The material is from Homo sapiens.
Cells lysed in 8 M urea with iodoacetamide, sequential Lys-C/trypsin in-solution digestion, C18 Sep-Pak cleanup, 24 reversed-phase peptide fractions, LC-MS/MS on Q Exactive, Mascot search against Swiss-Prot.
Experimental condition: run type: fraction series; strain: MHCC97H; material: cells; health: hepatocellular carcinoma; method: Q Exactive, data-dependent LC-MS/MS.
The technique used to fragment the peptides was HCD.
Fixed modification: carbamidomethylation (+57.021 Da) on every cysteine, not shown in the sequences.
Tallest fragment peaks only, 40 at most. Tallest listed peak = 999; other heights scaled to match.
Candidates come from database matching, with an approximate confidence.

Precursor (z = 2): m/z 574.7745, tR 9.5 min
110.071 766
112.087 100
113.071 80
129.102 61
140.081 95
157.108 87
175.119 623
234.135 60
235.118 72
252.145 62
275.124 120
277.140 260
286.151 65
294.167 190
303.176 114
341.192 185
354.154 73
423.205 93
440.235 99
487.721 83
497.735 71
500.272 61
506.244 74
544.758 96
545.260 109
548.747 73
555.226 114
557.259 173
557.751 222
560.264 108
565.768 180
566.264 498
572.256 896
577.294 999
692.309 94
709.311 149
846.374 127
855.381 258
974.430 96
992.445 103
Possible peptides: {"HRYDHHQR": "99%"}
Monoisotopic mass: 1147.5384 Da
Precursor error: -3.4 ppm
Backbone bonds with an ion: 6 of 7
Protein: MYG1 exonuclease (MYG1, Q9HB07)
Organism: Homo sapiens
Neutral mass: 1147.534 Da
Residues whose order the peaks leave open: Y3-D4
Marked peaks:
110.071 766 H immonium
112.087 100 R-NH3 immonium
113.071 80 ?
129.102 61 ?
140.081 95 ?
157.108 87 y1-H2O
175.119 623 y1
234.135 60 ?
235.118 72 ?
252.145 62 ?
275.124 120 HH internal
277.140 260 b2-NH3
286.151 65 y2-NH3
294.167 190 b2
303.176 114 y2
341.192 185 ?
354.154 73 ?
423.205 93 y3-NH3
440.235 99 y3
487.721 83 b7^2
497.735 71 y7-NH3^2
500.272 61 ?
506.244 74 y7^2
544.758 96 ?
545.260 109 ?
548.747 73 ?
555.226 114 b4-NH3
557.259 173 ?
557.751 222 ?
560.264 108 y4-NH3
565.768 180 precursor-H2O^2
566.264 498 precursor-NH3^2
572.256 896 b4
577.294 999 y4
692.309 94 ?
709.311 149 b5
846.374 127 b6
855.381 258 y6
974.430 96 b7
992.445 103 ?